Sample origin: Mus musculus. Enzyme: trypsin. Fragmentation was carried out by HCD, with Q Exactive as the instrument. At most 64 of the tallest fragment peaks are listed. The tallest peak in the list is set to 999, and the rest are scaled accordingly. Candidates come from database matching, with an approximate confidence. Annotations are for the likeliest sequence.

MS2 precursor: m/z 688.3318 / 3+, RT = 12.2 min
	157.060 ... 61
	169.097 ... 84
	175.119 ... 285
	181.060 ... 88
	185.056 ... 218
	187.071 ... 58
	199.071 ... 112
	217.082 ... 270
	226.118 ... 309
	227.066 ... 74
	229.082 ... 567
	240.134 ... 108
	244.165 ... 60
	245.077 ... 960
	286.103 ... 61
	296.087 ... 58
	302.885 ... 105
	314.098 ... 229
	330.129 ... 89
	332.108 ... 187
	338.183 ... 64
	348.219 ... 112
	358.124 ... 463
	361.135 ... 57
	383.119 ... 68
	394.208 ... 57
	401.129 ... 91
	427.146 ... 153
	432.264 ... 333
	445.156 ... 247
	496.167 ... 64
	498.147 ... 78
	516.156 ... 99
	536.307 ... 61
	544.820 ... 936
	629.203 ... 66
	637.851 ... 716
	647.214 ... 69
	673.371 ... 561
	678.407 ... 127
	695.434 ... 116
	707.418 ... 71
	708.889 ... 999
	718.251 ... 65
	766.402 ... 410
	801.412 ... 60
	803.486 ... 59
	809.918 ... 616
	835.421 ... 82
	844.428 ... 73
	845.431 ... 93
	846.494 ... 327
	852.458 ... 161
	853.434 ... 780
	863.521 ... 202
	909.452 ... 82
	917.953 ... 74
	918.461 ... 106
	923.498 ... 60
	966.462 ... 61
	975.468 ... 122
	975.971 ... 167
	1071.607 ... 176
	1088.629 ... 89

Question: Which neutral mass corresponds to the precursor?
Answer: Subtract 1.00728 from the m/z and multiply the result by 3: 2061.974 Da.

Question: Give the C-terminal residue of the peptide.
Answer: Arginine, symbol R.

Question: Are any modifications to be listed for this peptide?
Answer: Yes. Present: acetylation on the N-terminus.

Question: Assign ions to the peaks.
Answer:
175.119 y1 +R
695.434 y6
348.219 y6²⁺
863.521 y8 +PA
432.264 y8²⁺
1088.629 y10 +PQ
544.820 y10²⁺
637.851 y12²⁺ +GE
673.371 y13²⁺ +A
708.889 y14²⁺ +A
766.402 y15²⁺ +D
809.918 y16²⁺ +S
853.434 y17²⁺ +S
917.953 y18²⁺ +E
975.468 y19²⁺ +D
229.082 b2 +[Acetyl]-AD
358.124 b3 +E
445.156 b4 +S
647.214 b6 +SD
718.251 b7 +A
678.407 y6-NH3
846.494 y8-NH3
1071.607 y10-NH3
536.307 y10-NH3²⁺
801.412 y16-NH3²⁺
844.428 y17-H2O²⁺
966.462 y19-H2O²⁺
427.146 b4-H2O
629.203 b6-H2O
330.129 a3
169.097 int. PA
187.071 int. DA
199.071 int. ES-H2O
217.082 int. ES
226.118 int. PQ
227.066 int. DE-H2O
240.134 int. APA
245.077 int. DE
314.098 int. DES-H2O
332.108 int. DES
361.135 int. SSDA
394.208 int. PQPA
918.461 y18²⁺ 13C
975.971 y19²⁺ 13C

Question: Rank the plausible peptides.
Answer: [Acetyl]-ADESSDAAGEPQPAPAPVRR (confidence 99%)